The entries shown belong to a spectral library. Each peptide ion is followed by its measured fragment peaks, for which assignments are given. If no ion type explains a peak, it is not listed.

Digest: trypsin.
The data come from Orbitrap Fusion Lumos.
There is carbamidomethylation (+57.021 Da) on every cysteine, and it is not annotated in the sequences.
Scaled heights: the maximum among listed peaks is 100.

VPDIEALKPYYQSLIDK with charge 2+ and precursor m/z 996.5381
<pre>
169.133,7 a2
197.129,12 b2
262.138,23 y2
312.155,39 b3
314.170,11 internal IEA
326.171,34 internal PDI
375.223,15 y3
397.243,14 a4
424.187,13 internal PYY
425.240,10 b4
455.212,30 internal PDIE
526.251,51 internal PDIEA
554.278,17 b5
575.339,13 y5
597.324,14 a6
625.318,25 b6
703.390,12 y6
710.402,10 a7
738.399,9 b7
752.357,11 internal PYYQSL
866.456,27 y7
1108.552,7 y9-18
1126.569,100 y9
1254.660,33 y10
1438.788,8 y12
1567.836,18 y13
</pre>
Match confidence: 0.99

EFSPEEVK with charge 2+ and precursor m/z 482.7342
<pre>
102.055,3 a1
120.081,14 Imm-F
129.102,6 y1-18
130.086,5 y1-17
147.113,10 y1
199.108,3 internal PE-28
207.113,2 internal FS-28
227.103,10 internal PE
228.171,2 y2-18
235.108,2 internal FS
246.181,14 y2
249.123,26 a2
259.107,9 b2-18
277.119,3 b2
296.125,2 internal SPE-18
314.136,3 internal SPE
346.140,6 b3-18
356.146,24 internal PEE
357.214,10 y3-18
358.161,1 internal EEV
375.224,8 y3
443.178,12 internal SPEE
455.214,11 internal PEEV
486.257,6 y4-18
504.268,17 y4
583.307,5 y5-18
601.320,100 y5
670.341,5 y6-18
688.352,41 y6
817.415,1 y7-18
835.418,2 y7
</pre>
Match confidence: 0.99

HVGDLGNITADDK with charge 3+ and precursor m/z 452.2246
<pre>
129.102,20 y1-18
130.086,9 y1-17
145.097,8 internal TA-28
147.113,22 y1
155.082,4 internal TA-18
172.072,8 internal GN
173.092,12 internal TA
209.140,35 a2
237.134,37 b2
244.129,7 y2-18
245.113,4 y2-17
261.637,4 b5(2+)
262.140,70 y2
272.124,4 internal VGD
276.146,4 b3-18
288.119,7 internal TAD
294.154,4 b3
359.156,6 y3-18
377.167,38 y3
391.172,7 b4-18
403.146,9 internal TADD
409.183,90 b4
430.193,4 y4-18
448.204,63 y4
494.271,17 a5
522.267,44 b5
531.239,6 y5-18
549.251,100 y5
551.294,13 a6
561.281,8 b6-18
579.288,51 b6
662.337,18 y6
665.336,16 a7
675.323,5 b7-18
676.308,8 b7-17
693.331,88 b7
778.416,4 a8
806.413,4 b8
816.375,7 y8-17
890.440,5 b9-17
</pre>
Match confidence: 0.99